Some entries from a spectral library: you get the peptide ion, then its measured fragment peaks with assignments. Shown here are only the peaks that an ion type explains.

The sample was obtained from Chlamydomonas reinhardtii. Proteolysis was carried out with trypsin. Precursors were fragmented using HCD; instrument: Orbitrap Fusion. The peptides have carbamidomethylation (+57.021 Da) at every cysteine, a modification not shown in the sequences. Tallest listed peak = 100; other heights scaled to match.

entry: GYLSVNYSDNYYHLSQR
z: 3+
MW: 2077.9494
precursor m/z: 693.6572
Peak m/z | I (%) | Ion
136.076 | 77 | imm. Y
193.097 | 86 | a2
390.209 | 44 | y3
503.293 | 31 | y4
723.327 | 39 | y11^2
723.828 | 46 | y11^2 13C
780.346 | 49 | y12^2
803.418 | 29 | y6
873.397 | 100 | y14^2
929.935 | 27 | y15^2
966.480 | 23 | y7
1195.547 | 33 | y9
END
Probability correct: 0.99

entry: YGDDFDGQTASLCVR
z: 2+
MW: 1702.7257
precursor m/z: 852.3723
Peak m/z | I (%) | Ion
136.076 | 53 | imm. Y
175.119 | 35 | y1
288.082 | 20 | internal GDD
336.119 | 23 | b3
434.218 | 25 | y3
435.154 | 10 | internal GDDF
451.146 | 59 | b4
547.302 | 17 | y4
570.220 | 25 | a5
598.213 | 13 | b5
634.333 | 45 | y5
705.371 | 35 | y6
806.420 | 58 | y7
934.477 | 33 | y8
991.499 | 41 | y9
1052.400 | 11 | b10-18
1106.525 | 100 | y10
1253.592 | 14 | y11
END
Probability correct: 0.99

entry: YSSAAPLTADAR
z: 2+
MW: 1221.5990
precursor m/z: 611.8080
Peak m/z | I (%) | Ion
136.076 | 31 | imm. Y
175.119 | 13 | y1
223.107 | 13 | a2
233.091 | 7 | b2-18
246.156 | 29 | y2
251.102 | 15 | b2
317.145 | 19 | internal SSAA
320.124 | 9 | b3-18
372.206 | 11 | y7^2
391.161 | 10 | b4-18
462.198 | 8 | b5-18
480.208 | 6 | b5
533.268 | 13 | y5
743.405 | 100 | y7
814.442 | 22 | y8
885.478 | 10 | y9
972.509 | 21 | y10
1059.542 | 8 | y11
END
Probability correct: 0.99

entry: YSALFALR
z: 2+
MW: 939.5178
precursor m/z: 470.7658
Peak m/z | I (%) | Ion
120.081 | 9 | imm. F
136.076 | 100 | imm. Y
175.119 | 21 | y1
219.112 | 6 | internal FA
223.108 | 43 | a2
233.092 | 37 | b2-18
251.102 | 19 | b2
271.176 | 8 | y2-17
288.203 | 9 | y2
304.129 | 34 | b3-18
342.213 | 8 | y3-17
359.240 | 20 | y3
506.308 | 59 | y4
619.392 | 44 | y5
690.430 | 77 | y6
777.463 | 65 | y7
END
Probability correct: 0.99